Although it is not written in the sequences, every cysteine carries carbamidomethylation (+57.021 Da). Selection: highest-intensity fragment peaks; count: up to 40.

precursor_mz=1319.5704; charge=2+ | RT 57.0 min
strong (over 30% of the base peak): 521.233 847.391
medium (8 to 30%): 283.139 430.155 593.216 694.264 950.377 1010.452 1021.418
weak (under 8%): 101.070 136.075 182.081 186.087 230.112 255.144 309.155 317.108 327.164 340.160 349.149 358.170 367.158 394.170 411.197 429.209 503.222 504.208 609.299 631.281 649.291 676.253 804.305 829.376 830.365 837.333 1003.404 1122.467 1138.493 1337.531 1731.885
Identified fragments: {"182.08": "y1 +Y", "367.16": "y3 +QG", "521.23": "y5 +PG", "649.29": "y6 +Q", "847.39": "y8 +PT", "1010.45": "y9 +Y", "430.16": "b4", "593.22": "b5 +Y", "694.26": "b6 +T", "950.38": "b8 +QQ", "1021.42": "b9 +A", "1122.47": "b10 +T", "349.15": "y3-H2O", "504.21": "y5-NH3", "829.38": "y8-H2O", "830.37": "y8-NH3", "676.25": "b6-H2O", "804.31": "b7-H2O", "1003.40": "b9-H2O", "186.09": "int. GQ", "230.11": "int. TQ", "283.14": "int. QPG", "309.16": "int. PTQ-H2O", "317.11": "int. SND", "327.16": "int. PTQ", "340.16": "int. PGQG", "358.17": "int. TQQ", "411.20": "int. QPGQ", "429.21": "int. TQQA", "609.30": "int. PTQPGQ", "101.07": "immonium Q", "136.08": "immonium Y"}
Ranked matches:
#1 [Acetyl]-ASNDYTQQATQSYGAYPTQPGQGY (99%)
Modified residues: acetylation on the N-terminus
Chemical formula: C114H160N30O43
Calculated mass: 2637.1256 Da
Mass error: +0.3 ppm
Share of listed intensity explained: 93%
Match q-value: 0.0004
Neutral mass: 2637.126 Da
Order not shown by the fragments: A1-D4, Q11-A15, P17-T18, P20-G21, Q22-G23

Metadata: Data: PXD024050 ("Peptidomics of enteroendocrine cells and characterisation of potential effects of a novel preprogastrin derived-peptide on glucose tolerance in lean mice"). Species of origin: Mus musculus. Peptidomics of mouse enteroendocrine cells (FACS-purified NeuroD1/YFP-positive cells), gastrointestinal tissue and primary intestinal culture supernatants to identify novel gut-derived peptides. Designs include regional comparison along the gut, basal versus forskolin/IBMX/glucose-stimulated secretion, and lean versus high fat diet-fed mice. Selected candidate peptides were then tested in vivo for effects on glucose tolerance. The peptides were analyzed without enzymatic digestion. Instrument for these spectra: Q Exactive.